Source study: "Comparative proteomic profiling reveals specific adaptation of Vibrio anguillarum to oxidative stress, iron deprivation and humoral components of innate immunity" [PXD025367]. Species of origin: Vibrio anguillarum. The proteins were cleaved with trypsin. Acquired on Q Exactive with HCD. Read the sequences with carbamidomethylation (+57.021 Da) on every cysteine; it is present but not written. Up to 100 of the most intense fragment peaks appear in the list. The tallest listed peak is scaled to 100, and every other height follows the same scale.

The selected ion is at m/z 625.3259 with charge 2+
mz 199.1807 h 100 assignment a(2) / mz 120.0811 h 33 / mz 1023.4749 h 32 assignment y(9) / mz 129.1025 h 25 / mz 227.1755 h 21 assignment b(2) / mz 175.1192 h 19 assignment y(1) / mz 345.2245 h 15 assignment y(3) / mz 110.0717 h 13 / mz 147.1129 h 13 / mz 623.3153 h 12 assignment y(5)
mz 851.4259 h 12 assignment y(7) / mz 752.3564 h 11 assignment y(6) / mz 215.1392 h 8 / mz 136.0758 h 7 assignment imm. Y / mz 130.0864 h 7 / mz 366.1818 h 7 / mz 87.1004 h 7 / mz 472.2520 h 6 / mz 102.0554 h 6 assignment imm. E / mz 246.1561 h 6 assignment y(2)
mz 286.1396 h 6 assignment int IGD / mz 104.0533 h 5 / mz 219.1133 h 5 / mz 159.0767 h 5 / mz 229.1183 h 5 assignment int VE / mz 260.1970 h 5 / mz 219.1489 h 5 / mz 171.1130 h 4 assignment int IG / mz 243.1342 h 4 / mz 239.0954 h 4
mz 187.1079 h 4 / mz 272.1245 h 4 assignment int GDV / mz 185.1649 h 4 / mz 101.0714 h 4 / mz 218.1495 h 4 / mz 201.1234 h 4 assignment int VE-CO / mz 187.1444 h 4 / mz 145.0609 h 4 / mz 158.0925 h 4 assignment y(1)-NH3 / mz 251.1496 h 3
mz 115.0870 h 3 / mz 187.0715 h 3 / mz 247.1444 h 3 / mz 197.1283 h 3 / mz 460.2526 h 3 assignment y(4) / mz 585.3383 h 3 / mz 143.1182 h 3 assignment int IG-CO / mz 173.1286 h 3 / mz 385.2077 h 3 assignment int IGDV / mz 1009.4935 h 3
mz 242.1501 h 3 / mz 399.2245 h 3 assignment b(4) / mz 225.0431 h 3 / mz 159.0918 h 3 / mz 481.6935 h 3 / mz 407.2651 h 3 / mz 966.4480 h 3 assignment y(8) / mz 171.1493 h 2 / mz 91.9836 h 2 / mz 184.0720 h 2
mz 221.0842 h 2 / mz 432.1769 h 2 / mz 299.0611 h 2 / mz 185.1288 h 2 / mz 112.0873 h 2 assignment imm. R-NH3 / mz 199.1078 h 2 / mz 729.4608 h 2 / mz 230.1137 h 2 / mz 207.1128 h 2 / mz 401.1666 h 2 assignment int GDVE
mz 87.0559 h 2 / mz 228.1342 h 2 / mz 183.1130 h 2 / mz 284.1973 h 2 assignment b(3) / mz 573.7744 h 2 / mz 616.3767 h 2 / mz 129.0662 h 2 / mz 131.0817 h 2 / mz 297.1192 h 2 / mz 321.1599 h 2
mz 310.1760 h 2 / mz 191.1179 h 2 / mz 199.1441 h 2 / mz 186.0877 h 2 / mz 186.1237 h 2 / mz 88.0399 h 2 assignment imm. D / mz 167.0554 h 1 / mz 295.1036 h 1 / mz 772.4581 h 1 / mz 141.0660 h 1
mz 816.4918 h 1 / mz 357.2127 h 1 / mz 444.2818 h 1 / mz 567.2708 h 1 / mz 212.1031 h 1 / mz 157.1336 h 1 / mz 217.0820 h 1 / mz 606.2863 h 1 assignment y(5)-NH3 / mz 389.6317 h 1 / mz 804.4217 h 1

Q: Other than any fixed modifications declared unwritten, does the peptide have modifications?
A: No modification to report.

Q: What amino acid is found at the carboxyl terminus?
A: Arginine, i.e. R.

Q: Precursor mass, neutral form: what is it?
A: Neutral mass = 2 × (m/z − 1.00728) = 1248.637 Da.

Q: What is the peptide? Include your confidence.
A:
1) LIGDVEYDVAR (high)

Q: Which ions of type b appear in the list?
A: b2, b3 and b4.